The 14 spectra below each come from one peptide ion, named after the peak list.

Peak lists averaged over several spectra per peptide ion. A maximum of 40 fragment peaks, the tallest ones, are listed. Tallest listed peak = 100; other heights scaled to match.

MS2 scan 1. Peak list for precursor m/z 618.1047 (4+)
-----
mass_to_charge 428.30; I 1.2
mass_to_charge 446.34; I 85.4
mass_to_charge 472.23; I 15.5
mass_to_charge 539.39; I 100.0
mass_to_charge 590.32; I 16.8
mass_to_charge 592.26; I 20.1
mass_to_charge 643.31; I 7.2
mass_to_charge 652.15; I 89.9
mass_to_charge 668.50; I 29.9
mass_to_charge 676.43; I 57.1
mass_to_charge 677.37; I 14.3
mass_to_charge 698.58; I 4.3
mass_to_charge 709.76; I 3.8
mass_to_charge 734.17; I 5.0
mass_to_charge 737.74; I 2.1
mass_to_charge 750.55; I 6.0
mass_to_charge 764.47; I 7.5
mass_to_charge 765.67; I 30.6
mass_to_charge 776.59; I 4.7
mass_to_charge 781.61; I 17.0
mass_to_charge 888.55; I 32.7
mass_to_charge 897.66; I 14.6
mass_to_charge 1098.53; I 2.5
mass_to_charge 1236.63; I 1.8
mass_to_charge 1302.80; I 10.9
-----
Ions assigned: 539.39 is y5; 676.43 is y6; 888.55 is y8; 1302.80 is y12; 652.15 is y12^2; 765.67 is y14^2; 592.26 is y16^3; 446.34 is b2; 668.50 is b10^2; 897.66 is b14^2; 709.76 is b17^3; 428.30 is b2-18; 677.37 is y6 isotope
Assignment: (tmt)-TDLHPFNIPAFVLVHPVAPR
Assignment confidence: 0.99
Theoretical neutral mass: 2468.3895 Da

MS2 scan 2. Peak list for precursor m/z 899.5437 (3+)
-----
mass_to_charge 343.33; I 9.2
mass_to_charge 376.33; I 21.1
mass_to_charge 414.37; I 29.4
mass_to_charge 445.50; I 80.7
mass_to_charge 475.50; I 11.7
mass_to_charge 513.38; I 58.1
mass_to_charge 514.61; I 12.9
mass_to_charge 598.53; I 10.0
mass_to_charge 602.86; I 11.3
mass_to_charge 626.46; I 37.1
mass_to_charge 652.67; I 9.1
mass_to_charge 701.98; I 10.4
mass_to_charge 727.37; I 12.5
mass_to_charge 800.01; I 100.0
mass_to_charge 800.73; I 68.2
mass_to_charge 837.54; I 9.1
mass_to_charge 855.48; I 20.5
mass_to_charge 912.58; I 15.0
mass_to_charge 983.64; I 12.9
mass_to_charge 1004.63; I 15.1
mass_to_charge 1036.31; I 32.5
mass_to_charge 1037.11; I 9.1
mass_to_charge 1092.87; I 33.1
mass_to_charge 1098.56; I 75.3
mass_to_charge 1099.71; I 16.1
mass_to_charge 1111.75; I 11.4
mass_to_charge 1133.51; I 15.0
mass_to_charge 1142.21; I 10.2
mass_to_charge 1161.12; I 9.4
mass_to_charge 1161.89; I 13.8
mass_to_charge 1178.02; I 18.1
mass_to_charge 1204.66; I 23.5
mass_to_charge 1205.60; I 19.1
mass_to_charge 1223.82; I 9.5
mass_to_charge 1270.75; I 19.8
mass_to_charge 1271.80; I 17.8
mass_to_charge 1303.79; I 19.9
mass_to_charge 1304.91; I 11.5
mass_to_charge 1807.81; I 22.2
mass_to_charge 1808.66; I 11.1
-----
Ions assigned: 376.33 is y1; 475.50 is y2; 445.50 is y4^2; 1004.63 is y5; 1204.66 is y7; 602.86 is y7^2; 1303.79 is y8; 652.67 is y8^2; 701.98 is y9^2; 800.01 is y11^2; 1036.31 is y16^2; 1092.87 is y17^2; 1142.21 is y18^2; 1178.02 is y19^2; 343.33 is b1; 414.37 is b2; 513.38 is b3; 626.46 is b4; 727.37 is b5; 855.48 is b6; 912.58 is b7; 983.64 is b8; 1098.56 is b9; 598.53 is b10^2; 1807.81 is b16; 1111.75 is b18^2; 1161.12 is b19^2; 837.54 is b6-18; 1099.71 is b9 isotope; 1205.60 is y7 isotope; 1304.91 is y8 isotope; 1808.66 is b16 isotope
Assignment: (tmt)-IAVITQGADPVVVAEDGK(tmt)VK(tmt)
Assignment confidence: 0.99
Theoretical neutral mass: 2695.6093 Da

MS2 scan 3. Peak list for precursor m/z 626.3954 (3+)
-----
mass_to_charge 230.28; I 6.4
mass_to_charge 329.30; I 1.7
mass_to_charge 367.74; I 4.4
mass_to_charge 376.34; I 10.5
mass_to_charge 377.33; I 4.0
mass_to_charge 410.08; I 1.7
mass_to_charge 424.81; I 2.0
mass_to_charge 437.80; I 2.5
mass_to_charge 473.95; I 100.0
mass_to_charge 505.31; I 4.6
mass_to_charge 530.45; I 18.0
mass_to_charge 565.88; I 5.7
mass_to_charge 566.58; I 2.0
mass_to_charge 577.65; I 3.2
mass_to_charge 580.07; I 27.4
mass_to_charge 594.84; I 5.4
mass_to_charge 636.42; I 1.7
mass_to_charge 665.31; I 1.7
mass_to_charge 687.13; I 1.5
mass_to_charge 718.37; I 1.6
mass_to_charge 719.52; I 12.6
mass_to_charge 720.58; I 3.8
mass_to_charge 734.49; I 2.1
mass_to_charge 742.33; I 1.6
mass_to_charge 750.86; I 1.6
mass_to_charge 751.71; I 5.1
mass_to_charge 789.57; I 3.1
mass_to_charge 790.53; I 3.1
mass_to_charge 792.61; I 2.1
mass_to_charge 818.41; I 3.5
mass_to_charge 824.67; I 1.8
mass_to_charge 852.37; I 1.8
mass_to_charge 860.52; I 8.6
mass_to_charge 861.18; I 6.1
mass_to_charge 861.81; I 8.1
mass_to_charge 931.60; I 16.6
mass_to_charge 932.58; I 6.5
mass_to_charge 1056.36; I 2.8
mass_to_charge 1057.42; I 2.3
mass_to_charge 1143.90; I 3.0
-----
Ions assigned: 376.34 is y1; 505.31 is y2; 719.52 is y4; 818.41 is y5; 931.60 is y6; 1143.90 is y8; 734.49 is b2; 367.74 is b2^2; 473.95 is b4^2; 530.45 is b5^2; 580.07 is b6^2; 720.58 is y4 isotope; 932.58 is y6 isotope
Assignment: (tmt)-FK(tmt)PDLVITEK(tmt)
Assignment confidence: 0.99
Theoretical neutral mass: 1876.1642 Da

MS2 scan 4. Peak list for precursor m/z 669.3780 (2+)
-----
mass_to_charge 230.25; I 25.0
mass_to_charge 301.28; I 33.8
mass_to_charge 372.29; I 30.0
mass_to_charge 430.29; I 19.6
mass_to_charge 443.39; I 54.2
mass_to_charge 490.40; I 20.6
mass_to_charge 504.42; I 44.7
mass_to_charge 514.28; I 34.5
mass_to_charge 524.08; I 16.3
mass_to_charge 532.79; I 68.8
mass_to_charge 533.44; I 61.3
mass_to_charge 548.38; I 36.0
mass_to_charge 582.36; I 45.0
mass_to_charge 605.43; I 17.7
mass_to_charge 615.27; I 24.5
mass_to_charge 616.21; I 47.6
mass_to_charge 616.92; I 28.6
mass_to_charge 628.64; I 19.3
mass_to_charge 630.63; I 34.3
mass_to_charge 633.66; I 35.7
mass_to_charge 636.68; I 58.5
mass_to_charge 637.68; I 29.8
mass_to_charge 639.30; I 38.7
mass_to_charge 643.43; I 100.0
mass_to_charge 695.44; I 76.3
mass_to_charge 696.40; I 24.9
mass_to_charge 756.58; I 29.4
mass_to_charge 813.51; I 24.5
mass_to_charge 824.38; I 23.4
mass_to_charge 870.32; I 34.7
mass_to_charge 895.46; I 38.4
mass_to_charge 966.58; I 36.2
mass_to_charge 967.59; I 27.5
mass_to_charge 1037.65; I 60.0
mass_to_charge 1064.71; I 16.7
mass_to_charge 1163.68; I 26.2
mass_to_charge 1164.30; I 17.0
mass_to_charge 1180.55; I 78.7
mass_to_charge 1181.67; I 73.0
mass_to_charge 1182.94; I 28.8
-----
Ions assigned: 582.36 is y6; 695.44 is y7; 824.38 is y8; 895.46 is y9; 966.58 is y10; 1037.65 is y11; 301.28 is b1; 372.29 is b2; 443.39 is b3; 514.28 is b4; 643.43 is b5; 756.58 is b6; 813.51 is b7; 504.42 is b9^2; 1064.71 is b10; 1163.68 is b11; 615.27 is a5; 696.40 is y7 isotope; 967.59 is y10 isotope
Assignment: (tmt)-AAAAELGGHGVR
Assignment confidence: 0.99
Theoretical neutral mass: 1336.7414 Da

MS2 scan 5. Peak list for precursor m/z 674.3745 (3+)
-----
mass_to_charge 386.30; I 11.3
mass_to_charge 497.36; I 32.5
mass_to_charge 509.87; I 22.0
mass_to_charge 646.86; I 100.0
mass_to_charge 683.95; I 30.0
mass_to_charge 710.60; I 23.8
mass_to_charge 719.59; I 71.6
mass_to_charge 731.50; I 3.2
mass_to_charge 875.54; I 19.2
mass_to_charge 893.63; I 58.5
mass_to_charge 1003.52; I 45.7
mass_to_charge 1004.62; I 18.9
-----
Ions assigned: 1003.52 is y11; 386.30 is b1; 509.87 is b8^2; 683.95 is b12^2; 719.59 is b13^2; 875.54 is b17^2; 497.36 is b2-17; 710.60 is b13-18^2; 893.63 is a7; 1004.62 is y11 isotope
Assignment: (tmt)-RQPPAAAPSSSSAAAAVPR
Assignment confidence: 0.90
Theoretical neutral mass: 2020.1017 Da

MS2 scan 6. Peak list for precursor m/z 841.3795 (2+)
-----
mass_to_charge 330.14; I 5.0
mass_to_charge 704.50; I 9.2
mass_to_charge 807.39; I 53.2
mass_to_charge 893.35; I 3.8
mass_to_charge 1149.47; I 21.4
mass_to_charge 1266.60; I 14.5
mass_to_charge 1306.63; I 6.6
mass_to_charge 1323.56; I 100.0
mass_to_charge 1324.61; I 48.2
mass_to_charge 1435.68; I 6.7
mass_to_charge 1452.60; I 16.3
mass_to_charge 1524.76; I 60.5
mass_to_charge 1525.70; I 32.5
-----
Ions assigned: 704.50 is y7; 1266.60 is y15; 1323.56 is y16; 807.39 is b7; 1149.47 is b13; 1306.63 is y16-17; 893.35 is a9; 1324.61 is y16 isotope
Assignment: (tmt)-EGGGGGYGGGGGGGWRD
Assignment confidence: 0.90
Theoretical neutral mass: 1680.7443 Da

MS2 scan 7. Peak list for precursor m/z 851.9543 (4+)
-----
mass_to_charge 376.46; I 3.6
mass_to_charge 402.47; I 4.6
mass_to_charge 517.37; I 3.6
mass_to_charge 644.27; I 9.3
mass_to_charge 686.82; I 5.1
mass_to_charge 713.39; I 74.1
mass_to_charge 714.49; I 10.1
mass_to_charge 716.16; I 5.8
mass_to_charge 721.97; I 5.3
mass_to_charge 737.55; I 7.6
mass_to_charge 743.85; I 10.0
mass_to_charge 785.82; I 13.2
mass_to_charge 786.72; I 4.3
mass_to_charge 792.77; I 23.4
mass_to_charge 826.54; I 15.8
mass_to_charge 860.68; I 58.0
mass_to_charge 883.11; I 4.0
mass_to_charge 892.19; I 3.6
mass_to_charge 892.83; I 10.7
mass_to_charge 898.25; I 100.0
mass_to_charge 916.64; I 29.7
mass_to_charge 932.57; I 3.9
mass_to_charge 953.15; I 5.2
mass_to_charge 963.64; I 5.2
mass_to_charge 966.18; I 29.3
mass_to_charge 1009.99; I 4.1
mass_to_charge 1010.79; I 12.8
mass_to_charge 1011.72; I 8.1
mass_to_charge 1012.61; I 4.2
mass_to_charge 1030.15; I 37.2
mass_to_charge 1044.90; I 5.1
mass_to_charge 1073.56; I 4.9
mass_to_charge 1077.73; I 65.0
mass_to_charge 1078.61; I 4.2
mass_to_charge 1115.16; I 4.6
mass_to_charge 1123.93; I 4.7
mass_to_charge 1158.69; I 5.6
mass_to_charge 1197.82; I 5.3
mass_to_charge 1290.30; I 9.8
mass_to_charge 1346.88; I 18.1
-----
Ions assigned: 517.37 is y4; 713.39 is y6; 826.54 is y7; 1158.69 is y10; 792.77 is y20^3; 932.57 is b6; 721.97 is b10^2; 785.82 is b11^2; 916.64 is b13^2; 966.18 is b14^2; 1030.15 is b15^2; 1073.56 is b16^2; 1197.82 is b18^2; 1290.30 is b20^2; 1115.16 is b17-18^2; 1346.88 is y12 or b21^2; 714.49 is y6 isotope
Assignment: (tmt)-VTVFQQPHYLQNFVQSTFNALPVDQVR
Assignment confidence: 0.99
Theoretical neutral mass: 3403.7880 Da

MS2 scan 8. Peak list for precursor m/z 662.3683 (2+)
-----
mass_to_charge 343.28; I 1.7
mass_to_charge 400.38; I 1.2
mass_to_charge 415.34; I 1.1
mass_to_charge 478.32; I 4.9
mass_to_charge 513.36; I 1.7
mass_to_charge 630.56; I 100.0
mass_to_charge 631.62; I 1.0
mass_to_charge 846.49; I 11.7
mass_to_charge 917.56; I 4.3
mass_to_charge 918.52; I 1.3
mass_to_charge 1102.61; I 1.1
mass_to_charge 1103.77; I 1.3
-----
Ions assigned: 478.32 is y4; 343.28 is b1; 400.38 is b2; 513.36 is b3; 846.49 is b6; 917.56 is a7
Assignment: (tmt)-IGLAFDVM(ox)GR
Assignment confidence: 0.90
Theoretical neutral mass: 1322.7219 Da

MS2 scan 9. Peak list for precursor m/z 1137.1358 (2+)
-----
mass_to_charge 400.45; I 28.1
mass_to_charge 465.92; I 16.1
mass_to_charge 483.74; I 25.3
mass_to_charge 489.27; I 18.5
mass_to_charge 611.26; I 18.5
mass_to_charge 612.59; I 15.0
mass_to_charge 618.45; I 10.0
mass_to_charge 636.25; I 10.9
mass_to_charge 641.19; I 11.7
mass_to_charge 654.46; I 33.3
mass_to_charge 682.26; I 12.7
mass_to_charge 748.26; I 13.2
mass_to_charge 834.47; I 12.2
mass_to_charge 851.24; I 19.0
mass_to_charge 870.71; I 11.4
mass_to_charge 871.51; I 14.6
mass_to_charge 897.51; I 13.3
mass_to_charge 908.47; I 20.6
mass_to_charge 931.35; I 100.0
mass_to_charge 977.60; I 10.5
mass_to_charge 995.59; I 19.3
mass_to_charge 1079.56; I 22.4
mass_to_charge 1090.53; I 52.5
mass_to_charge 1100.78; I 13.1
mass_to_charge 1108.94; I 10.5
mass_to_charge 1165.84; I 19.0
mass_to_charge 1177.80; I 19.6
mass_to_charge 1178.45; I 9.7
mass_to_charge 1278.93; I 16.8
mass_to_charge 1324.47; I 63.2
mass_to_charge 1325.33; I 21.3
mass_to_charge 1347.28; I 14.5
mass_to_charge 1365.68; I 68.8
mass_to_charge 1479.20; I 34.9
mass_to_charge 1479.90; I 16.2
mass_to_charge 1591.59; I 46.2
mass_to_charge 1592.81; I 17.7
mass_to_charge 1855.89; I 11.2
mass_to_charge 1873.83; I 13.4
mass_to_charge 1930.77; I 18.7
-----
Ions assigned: 489.27 is y4; 636.25 is y5; 834.47 is y7; 931.35 is y8; 1165.84 is y10; 1278.93 is y11; 1365.68 is y12; 1479.20 is y13; 1591.59 is y14; 1873.83 is y17; 1930.77 is y18; 400.45 is b2; 611.26 is b4; 682.26 is b5; 908.47 is b7; 995.59 is b8; 618.45 is y5-18; 1855.89 is y17-18; 977.60 is b8-18; 1090.53 is b9-18; 1177.80 is b10-18; 654.46 is a5
Assignment: (tmt)-LGPNALLSLSFPPTFWAGR
Assignment confidence: 0.99
Theoretical neutral mass: 2272.2571 Da

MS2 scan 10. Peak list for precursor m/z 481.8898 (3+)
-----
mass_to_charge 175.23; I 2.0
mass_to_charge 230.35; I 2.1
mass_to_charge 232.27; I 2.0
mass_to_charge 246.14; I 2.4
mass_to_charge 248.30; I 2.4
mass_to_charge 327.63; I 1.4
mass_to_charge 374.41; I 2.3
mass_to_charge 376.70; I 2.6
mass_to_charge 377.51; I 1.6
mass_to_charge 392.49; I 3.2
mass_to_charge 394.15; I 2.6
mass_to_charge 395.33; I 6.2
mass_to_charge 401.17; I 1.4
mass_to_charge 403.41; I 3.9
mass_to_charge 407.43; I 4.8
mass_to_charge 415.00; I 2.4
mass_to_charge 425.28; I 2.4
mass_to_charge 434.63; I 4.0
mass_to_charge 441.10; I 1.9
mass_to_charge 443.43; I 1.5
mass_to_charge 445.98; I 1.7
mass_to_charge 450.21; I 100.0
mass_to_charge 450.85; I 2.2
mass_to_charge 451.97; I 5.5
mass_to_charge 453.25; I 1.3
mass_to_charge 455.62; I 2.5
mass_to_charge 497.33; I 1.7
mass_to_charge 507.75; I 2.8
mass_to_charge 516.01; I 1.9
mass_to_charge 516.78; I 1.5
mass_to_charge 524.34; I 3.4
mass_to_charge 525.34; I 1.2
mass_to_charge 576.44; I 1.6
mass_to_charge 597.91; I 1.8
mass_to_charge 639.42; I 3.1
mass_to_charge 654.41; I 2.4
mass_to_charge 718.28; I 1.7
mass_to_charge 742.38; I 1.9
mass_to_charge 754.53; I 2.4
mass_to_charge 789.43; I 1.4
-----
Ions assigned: 175.23 is y1; 395.33 is y3; 524.34 is y4; 639.42 is y5; 754.53 is y6; 374.41 is b2; 403.41 is b6^2; 451.97 is b7-18^2; 525.34 is y4 isotope
Assignment: (tmt)-SGTTNDDEYGR
Assignment confidence: 0.90
Theoretical neutral mass: 1442.6477 Da

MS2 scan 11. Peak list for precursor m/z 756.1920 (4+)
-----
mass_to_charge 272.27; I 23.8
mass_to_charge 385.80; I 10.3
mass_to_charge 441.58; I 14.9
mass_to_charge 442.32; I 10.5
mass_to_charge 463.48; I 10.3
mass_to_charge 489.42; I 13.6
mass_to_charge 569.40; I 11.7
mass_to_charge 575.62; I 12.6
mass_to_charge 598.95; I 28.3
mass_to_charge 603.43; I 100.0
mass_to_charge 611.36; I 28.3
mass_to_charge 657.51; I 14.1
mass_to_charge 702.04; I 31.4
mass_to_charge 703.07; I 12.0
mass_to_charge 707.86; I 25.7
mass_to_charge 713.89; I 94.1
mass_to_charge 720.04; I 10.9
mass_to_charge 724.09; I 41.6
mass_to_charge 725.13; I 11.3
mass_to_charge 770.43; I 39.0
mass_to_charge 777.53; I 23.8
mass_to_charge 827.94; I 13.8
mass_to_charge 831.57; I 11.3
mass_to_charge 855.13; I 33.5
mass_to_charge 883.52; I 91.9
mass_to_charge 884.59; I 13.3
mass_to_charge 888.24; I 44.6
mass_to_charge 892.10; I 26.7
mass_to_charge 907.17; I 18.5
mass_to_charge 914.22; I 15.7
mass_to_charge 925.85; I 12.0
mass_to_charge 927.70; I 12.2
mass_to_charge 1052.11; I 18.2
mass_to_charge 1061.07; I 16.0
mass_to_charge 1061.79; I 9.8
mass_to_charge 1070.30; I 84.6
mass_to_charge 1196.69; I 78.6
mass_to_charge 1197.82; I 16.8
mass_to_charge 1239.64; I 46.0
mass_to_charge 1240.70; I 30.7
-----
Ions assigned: 1196.69 is y13; 598.95 is y13^2; 777.53 is y14^2; 827.94 is y15^2; 892.10 is y16^2; 927.70 is y17^2; 1070.30 is y20^2; 713.89 is y20^3; 657.51 is b5; 770.43 is b6; 385.80 is b6^2; 883.52 is b7; 611.36 is y7-18; 1061.07 is y20-18^2; 442.32 is b7^2 or y5-17; 1239.64 is b11 or y23^2; 884.59 is b7 isotope; 1197.82 is y13 isotope
Assignment: (tmt)-TVGGILLPSTAQTK(tmt)PQGGEVVAVGAGR
Assignment confidence: 0.90
Theoretical neutral mass: 3020.7388 Da

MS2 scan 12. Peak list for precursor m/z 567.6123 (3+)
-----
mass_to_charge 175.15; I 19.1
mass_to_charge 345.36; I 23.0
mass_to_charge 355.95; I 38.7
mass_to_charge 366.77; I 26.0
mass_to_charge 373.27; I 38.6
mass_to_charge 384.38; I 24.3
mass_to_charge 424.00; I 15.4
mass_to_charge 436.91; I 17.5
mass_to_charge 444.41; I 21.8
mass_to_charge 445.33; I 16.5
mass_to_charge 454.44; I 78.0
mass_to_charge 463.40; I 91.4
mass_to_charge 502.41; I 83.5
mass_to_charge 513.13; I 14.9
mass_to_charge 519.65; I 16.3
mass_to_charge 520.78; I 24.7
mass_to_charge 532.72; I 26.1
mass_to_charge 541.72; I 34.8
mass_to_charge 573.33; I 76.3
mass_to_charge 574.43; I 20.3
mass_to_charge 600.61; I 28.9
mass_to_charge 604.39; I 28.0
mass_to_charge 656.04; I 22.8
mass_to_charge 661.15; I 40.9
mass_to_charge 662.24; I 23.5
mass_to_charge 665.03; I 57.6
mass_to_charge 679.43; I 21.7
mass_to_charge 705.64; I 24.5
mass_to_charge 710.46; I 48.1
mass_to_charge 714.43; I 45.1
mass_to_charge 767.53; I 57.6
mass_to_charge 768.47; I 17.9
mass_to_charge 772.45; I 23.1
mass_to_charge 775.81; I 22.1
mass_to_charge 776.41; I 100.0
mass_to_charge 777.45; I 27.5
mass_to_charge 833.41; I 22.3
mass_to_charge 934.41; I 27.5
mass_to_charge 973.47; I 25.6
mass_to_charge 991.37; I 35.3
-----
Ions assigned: 175.15 is y1; 373.27 is y3; 502.41 is y4; 573.33 is y5; 710.46 is y6; 355.95 is y6^2; 767.53 is y7; 384.38 is y7^2; 463.40 is y9^2; 520.78 is y10^2; 366.77 is y11^3; 345.36 is b1; 444.41 is b2; 604.39 is b3; 661.15 is b4; 776.41 is b5; 833.41 is b6; 934.41 is b7; 991.37 is b8; 600.61 is b10^2; 665.03 is b11^2; 714.43 is b12^2; 973.47 is b8-18; 656.04 is b11-18^2; 705.64 is b12-18^2; 574.43 is y5 isotope; 768.47 is y7 isotope; 777.45 is b5 isotope
Assignment: (tmt)-DVC(cam)GN(deam)GTGHAEVVR
Assignment confidence: 0.99
Theoretical neutral mass: 1699.8151 Da

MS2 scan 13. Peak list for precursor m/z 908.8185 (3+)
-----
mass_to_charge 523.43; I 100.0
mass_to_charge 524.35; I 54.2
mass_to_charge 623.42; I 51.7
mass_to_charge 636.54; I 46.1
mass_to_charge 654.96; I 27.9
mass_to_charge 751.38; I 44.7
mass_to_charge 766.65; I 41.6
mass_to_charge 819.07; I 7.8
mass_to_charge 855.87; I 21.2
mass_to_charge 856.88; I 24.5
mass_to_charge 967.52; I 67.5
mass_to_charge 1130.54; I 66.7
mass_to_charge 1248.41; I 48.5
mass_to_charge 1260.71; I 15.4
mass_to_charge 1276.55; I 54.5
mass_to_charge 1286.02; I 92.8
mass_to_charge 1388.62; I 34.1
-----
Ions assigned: 523.43 is y2; 636.54 is y3; 967.52 is y6; 1130.54 is y7; 1388.62 is y9; 623.42 is b3; 751.38 is b4 or y10^2
Assignment: (tmt)-MYVQDK(tmt)IEEYSDEIFK(tmt)
Assignment confidence: 0.99
Theoretical neutral mass: 2723.4337 Da

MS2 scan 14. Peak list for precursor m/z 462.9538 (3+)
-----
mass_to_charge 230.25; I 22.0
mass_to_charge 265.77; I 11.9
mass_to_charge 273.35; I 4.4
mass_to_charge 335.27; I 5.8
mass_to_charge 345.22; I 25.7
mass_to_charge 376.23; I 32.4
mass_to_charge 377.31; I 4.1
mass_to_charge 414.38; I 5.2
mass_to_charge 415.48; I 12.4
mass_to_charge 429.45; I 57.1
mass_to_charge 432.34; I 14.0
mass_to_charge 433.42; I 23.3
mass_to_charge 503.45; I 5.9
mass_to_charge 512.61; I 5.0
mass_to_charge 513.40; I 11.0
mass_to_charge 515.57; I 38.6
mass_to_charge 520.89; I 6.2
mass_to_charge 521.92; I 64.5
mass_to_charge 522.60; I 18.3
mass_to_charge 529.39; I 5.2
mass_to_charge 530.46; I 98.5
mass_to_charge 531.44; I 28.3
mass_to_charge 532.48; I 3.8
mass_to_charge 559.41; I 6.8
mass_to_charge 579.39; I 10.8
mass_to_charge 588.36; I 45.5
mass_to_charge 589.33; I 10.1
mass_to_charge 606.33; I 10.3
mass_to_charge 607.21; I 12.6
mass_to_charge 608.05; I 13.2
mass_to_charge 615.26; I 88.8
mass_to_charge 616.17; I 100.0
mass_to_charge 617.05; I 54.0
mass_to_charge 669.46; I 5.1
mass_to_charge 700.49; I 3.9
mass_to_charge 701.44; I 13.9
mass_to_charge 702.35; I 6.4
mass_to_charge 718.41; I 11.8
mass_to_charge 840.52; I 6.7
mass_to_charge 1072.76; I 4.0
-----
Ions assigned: 376.23 is y1; 433.42 is y2; 530.46 is y3; 265.77 is y3^2; 521.92 is y8^2; 345.22 is b1; 432.34 is b2; 588.36 is b4; 701.44 is b5; 429.45 is b6^2; 669.46 is y4-17; 414.38 is b2-18; 840.52 is b6-17; 503.45 is a3; 513.40 is b3-18 or y3-17; 377.31 is y1 isotope; 589.33 is b4 isotope; 702.35 is b5 isotope
Assignment: (tmt)-DSVGIRPGK(tmt)
Assignment confidence: 0.99
Theoretical neutral mass: 1385.8396 Da

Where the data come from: Sample organism: Zea mays. Fragmentation mode: CID. Fragments were measured at unit resolution, so match them within 0.5 m/z.